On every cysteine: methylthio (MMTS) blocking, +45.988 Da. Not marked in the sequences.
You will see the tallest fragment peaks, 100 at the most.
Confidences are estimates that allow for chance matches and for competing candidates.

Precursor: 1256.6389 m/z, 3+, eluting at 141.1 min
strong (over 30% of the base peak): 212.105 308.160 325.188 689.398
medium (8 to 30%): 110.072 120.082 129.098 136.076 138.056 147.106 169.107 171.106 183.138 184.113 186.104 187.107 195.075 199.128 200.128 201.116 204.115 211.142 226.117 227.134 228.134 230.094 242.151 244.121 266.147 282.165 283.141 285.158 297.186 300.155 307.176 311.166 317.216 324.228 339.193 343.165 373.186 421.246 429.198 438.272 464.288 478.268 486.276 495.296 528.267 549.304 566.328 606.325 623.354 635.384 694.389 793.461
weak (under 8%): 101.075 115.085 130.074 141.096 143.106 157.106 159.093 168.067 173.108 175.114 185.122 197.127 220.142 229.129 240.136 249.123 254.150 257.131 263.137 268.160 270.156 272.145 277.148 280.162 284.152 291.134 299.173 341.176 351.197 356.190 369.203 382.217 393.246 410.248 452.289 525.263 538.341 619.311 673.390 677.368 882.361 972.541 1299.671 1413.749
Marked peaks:
317.22: y(3) +LGK
464.29: y(4) +F
689.40: y(6) +PQ
212.11: b(2) +NP
325.19: b(3) +L
438.27: b(4) +L
495.30: b(5) +G
566.33: b(6) +A
623.35: b(7) +G
694.39: b(8) +A
793.46: b(9) +V
187.11: y(2)-NH3
195.08: b(2)-NH3
307.18: b(3)-H2O
308.16: b(3)-NH3
421.25: b(4)-NH3
478.27: b(5)-NH3
549.30: b(6)-NH3
606.33: b(7)-NH3
677.37: b(8)-NH3
226.12: int(PQ)
228.13: int(NI)
242.15: int(LQ)
263.14: int(VY)
283.14: int(PNA)
285.16: int(NIG)
299.17: int(LGAG)
324.23: int(PLL)
373.19: int(PQF)
452.29: int(PLLGA)
110.07: H immonium
120.08: F immonium
136.08: Y immonium
First choice: NPLLGAGAVYLDNIGNLQCPNAVLQHM[+15.9949]SIPQFLGK 0.90
Precursor mass error: -1.3 ppm; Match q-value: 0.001

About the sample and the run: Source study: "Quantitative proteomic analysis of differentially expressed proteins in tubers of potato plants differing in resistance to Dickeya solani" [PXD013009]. Sample species: Solanum tuberosum. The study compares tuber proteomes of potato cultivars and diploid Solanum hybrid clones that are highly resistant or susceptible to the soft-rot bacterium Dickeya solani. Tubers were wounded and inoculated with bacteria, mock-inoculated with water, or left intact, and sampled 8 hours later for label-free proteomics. The sample: material: tuber tissue. The protease here was trypsin. MS instrument: Q Exactive.